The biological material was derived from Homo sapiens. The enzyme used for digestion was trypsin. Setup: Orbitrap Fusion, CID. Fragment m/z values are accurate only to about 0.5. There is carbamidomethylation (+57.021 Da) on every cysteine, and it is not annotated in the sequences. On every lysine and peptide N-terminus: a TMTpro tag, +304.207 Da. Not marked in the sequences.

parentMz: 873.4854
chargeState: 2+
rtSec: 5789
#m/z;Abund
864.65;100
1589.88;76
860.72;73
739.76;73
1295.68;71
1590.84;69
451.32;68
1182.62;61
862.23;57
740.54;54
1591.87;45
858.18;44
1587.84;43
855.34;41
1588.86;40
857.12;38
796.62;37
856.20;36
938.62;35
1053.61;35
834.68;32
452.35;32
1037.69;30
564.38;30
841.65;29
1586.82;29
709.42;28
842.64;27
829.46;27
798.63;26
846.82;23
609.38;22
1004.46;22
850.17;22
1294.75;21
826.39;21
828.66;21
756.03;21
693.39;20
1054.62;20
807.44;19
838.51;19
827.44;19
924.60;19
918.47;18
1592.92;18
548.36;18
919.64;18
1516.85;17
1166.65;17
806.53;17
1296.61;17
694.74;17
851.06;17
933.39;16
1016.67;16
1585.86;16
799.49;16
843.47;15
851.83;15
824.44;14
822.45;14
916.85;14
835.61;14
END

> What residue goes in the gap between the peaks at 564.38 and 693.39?
The distance between the peaks is 129.01, which fits the residue mass of glutamate (E), 129.04.

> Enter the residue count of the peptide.
9 residues.

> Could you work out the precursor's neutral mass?
Take the m/z, subtract 1.00728, multiply what remains by 2, and you get 1744.956 Da.

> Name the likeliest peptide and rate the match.
FQESQEEIK, probability 99%

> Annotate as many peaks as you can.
{"451.32": "y1", "564.38": "y2", "693.39": "y3", "709.42": "b3", "796.62": "b4", "822.45": "y4", "864.65": "prec-H2O²⁺", "924.60": "b5", "1037.69": "y6", "1053.61": "b6", "1054.62": "b6 M+1", "1166.65": "y7", "1182.62": "b7", "1294.75": "y8", "1295.68": "b8", "1296.61": "b8 M+1"}